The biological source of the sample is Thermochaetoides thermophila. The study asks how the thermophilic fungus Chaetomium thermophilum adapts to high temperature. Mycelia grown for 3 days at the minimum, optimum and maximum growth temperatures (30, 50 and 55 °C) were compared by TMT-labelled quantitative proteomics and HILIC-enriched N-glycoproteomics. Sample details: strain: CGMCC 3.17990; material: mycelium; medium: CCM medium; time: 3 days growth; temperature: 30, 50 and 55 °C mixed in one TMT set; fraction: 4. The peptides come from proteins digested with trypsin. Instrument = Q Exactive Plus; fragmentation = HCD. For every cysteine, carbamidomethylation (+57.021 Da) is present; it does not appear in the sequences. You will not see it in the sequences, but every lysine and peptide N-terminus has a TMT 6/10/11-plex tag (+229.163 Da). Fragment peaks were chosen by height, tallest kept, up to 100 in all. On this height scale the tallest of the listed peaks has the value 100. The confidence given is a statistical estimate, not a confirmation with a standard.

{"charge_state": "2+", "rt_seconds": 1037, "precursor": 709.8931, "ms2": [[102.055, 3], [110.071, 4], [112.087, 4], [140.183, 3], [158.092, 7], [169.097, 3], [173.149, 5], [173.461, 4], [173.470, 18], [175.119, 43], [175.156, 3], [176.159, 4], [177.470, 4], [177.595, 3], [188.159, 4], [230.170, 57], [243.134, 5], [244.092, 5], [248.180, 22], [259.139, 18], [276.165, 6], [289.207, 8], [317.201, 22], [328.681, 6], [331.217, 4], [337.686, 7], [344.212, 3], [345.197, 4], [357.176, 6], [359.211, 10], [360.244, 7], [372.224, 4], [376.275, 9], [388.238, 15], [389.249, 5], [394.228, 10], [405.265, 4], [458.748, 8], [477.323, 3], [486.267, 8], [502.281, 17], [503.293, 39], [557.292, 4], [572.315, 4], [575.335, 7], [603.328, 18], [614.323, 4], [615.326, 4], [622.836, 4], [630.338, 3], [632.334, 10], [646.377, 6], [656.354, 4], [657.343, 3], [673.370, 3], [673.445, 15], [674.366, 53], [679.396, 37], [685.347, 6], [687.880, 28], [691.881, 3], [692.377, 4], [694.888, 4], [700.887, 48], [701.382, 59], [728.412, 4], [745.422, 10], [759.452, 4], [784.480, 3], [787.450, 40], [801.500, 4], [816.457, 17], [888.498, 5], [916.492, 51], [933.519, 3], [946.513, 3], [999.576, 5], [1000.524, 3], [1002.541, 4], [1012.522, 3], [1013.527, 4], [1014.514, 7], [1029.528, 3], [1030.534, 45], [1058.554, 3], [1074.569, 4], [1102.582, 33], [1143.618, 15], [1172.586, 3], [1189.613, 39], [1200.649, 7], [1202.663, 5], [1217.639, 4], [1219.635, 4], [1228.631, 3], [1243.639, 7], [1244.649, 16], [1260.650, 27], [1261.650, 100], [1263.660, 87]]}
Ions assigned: 102.055 imm(E), 112.087 imm(R-NH3), 158.092 y1-NH3+, 175.119 y1+, 230.170 cleaved tag, 243.134 LE internal, 244.092 EN internal, 259.139 y2-NH3+, 276.165 y2+, 289.207 a1+, 317.201 b1+, 357.176 LEN internal, 360.244 a2+, 372.224 y3-NH3+, 388.238 b2+, 389.249 y3+, 486.267 y4-NH3+, 502.281 b3+, 503.293 y4+, 575.335 a4+, 603.328 b4+, 614.323 y5-H2O+, 632.334 y5+, 656.354 b5-H2O+, 657.343 b5-NH3+, 674.366 b5+, 700.887 precursor-H2O++, 701.382 precursor-NH3++, 745.422 y6+, 759.452 a6+, 787.450 b6+, 816.457 y7+, 888.498 a7+, 916.492 b7+, 1002.541 a8+, 1012.522 b8-H2O+, 1014.514 y9-NH3+, 1030.534 b8+, 1102.582 y10+, 1143.618 b9+
Ranking:
- SANTALENITR	secure, 99%
Modifications: only the fixed ones
Mass error: -0.8 ppm
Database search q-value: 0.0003
Order taken from the database: none